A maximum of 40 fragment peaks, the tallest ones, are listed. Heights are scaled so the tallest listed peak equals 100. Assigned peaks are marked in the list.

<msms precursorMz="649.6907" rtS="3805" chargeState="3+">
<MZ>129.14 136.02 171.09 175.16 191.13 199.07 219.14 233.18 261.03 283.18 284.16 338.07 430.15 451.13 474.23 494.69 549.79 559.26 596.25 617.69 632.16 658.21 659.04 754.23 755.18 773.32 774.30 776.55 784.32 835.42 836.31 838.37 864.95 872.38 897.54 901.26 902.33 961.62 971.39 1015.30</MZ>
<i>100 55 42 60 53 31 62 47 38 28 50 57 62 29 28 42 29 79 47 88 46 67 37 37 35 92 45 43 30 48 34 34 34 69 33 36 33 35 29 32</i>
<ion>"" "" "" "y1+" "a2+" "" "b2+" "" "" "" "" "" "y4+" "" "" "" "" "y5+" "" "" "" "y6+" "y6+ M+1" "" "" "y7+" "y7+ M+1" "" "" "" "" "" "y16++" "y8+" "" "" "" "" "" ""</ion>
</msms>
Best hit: FAANITKESIVDVEGVVR [strong]
Elemental formula: C86H143N23O28 | Mass error: +1.5 ppm | Explained intensity: 35% | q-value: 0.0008 | Stretches of unproven order: F1-A2, A3-I10, G15-V17

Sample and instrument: Organism(s): Xenopus laevis. Sample details: material: egg extract; extract: biotinylated H3.3 N-terminal tail peptide pull-down, streptavidin beads. The protein sample was treated with trypsin for digestion. Instrument: Orbitrap Fusion (fragmentation by HCD). Low-resolution MS/MS; allow 0.5 m/z on fragment masses.